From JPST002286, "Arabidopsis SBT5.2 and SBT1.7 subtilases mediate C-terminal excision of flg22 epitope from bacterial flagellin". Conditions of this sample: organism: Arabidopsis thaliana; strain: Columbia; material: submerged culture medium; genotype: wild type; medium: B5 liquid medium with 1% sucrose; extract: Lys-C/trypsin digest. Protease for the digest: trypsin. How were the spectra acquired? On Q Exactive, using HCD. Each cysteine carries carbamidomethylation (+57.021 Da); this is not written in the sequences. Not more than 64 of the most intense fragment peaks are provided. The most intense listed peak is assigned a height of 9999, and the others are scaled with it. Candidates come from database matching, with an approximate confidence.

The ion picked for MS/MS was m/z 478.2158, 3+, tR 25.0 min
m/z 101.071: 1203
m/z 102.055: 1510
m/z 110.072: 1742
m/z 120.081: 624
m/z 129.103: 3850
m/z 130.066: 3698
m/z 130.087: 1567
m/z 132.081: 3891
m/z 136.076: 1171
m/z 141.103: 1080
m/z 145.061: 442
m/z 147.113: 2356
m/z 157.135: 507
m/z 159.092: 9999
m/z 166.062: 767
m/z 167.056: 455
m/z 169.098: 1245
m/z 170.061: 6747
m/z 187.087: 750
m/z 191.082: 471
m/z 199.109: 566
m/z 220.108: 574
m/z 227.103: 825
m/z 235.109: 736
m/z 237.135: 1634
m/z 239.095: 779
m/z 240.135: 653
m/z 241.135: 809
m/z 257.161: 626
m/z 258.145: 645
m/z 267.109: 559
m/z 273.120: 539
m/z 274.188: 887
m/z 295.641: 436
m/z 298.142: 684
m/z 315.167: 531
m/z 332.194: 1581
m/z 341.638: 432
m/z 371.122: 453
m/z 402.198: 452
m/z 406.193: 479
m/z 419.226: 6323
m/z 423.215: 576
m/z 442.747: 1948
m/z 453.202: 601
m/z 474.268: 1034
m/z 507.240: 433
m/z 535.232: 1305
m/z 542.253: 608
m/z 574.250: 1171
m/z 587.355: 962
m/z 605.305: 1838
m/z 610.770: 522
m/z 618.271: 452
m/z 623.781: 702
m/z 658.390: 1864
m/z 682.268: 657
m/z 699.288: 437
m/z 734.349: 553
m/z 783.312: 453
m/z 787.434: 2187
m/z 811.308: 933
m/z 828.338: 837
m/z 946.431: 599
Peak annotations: 147.113 = y1 +K | 332.194 = y3 +GQ | 419.226 = y4 +S | 605.305 = y5 +W | 734.349 = y6 +E | 574.250 = y9^2 +HEM[Oxidation] | 623.781 = y10^2 +V | 423.215 = b3 +WVH | 699.288 = b5 +EM[Oxidation] | 828.338 = b6 +E | 129.103 = y1-H2O | 130.087 = y1-NH3 | 257.161 = y2-H2O | 258.145 = y2-NH3 | 315.167 = y3-NH3 | 402.198 = y4-NH3 | 946.431 = y8-CH4SO | 273.120 = int. SGQ | 101.071 = immonium Q | 102.055 = immonium E | 110.072 = immonium H | 159.092 = immonium W
Proposed sequence: WVHEM[Oxidation]EWSGQK, secure
Mods: oxidation on M5; Matched intensity: 46%; Bond coverage: 8 of 10; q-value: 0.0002; Precursor neutral mass: 1431.626 Da